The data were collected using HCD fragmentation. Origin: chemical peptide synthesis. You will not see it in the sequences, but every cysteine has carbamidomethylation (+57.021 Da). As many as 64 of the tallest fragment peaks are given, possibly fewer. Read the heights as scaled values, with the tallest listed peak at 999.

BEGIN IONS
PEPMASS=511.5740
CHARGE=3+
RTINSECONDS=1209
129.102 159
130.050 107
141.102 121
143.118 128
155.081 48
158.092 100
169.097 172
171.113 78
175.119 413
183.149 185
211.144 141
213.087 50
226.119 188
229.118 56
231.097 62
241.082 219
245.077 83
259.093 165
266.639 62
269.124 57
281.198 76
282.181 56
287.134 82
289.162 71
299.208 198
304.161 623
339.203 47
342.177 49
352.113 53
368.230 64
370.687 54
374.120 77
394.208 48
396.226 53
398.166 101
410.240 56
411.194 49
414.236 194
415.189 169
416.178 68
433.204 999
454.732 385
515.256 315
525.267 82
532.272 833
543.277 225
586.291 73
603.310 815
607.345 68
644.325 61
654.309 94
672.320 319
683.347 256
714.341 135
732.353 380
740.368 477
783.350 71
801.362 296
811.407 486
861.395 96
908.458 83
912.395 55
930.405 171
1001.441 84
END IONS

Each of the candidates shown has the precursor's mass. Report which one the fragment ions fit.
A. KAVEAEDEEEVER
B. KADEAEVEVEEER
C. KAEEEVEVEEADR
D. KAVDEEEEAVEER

D, that is, KAVDEEEEAVEER.

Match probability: 99%
Peak identities: 433.204 y3; 532.272 y4; 603.310 y5; 304.161 y2; 175.119 y1; 732.353 y6; 672.320 b6; 801.362 b7; 543.277 b5; 241.082 int EE-H2O; 299.208 b3; 414.236 b4; 930.405 b8; 415.189 y3-H2O; 259.093 int EE; 714.341 y6-H2O; 143.118 int AV-CO; 141.102 b3-H2O(2+); 158.092 y1-NH3; 861.395 y7; 654.309 b6-H2O; 1001.441 b9; 245.077 int DE; 525.267 b5-H2O; 287.134 y2-NH3; 171.113 int AV; 374.120 int DEE; 281.198 b3-H2O; 783.350 b7-H2O; 416.178 y3-NH3; 266.639 y4(2+); 231.097 int EE-CO; 644.325 a6; 282.181 b3-NH3; 229.118 int VE; 912.395 b8-H2O; 396.226 b4-H2O